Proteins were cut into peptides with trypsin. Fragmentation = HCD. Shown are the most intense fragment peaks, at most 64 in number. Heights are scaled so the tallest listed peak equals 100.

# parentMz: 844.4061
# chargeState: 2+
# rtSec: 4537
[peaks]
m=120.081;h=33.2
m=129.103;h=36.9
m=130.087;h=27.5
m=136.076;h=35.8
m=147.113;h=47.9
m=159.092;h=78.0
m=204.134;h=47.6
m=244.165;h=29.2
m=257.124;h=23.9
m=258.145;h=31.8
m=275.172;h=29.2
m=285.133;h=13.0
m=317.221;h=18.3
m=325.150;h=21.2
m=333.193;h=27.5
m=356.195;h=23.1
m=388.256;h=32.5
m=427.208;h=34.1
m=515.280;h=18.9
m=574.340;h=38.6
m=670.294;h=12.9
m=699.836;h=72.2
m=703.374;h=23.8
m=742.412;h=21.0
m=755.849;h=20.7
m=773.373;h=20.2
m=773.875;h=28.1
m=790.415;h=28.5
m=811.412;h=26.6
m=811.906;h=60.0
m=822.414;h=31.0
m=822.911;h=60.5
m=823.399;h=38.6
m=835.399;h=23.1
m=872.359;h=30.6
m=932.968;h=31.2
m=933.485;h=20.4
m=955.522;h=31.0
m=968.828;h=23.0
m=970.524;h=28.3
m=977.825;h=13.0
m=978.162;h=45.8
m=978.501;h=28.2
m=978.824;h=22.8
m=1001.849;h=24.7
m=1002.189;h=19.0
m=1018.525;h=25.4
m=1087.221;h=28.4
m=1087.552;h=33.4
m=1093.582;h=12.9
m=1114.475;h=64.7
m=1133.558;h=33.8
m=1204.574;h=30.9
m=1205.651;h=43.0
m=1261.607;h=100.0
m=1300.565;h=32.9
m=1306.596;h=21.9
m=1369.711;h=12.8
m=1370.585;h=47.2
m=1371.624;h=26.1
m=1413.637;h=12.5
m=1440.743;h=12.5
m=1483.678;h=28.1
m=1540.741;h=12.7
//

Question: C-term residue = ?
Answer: Lysine, i.e. K.

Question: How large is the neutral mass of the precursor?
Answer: Taking the proton mass 1.00728 off the m/z and then multiplying by 2 gives 1686.798 Da.

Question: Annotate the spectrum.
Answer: y1 +K 147.113, y2 +Q 275.172, y3 +L 388.256, y4 +W 574.340, y5 +E 703.374, y8 +SDI 1018.525, y9 +D 1133.558, y10 +A 1204.574, y11 +G 1261.607, y12(2+) +H 699.836, y13(2+) +F 773.373, b3 +[Carbamyl]-VFH 427.208, b6 +GAD 670.294, b8 +SD 872.359, b10 +IE 1114.475, b11 +W 1300.565, b12 +L 1413.637, y1-H2O 129.103, y1-NH3 130.087, y2-NH3 258.145, parent-H2O(2+) 835.399, internal FH 285.133, imm F 120.081, imm W 159.092, y13(2+)+i 773.875

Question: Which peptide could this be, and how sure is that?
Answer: [Carbamyl]-VFHGADSDIEWLQK
Confidence: almost certain, 99%

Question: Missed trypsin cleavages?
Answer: None were missed.

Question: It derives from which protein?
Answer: Exosome complex component 10 (EXOSC10, Q01780), residues 364 to 377.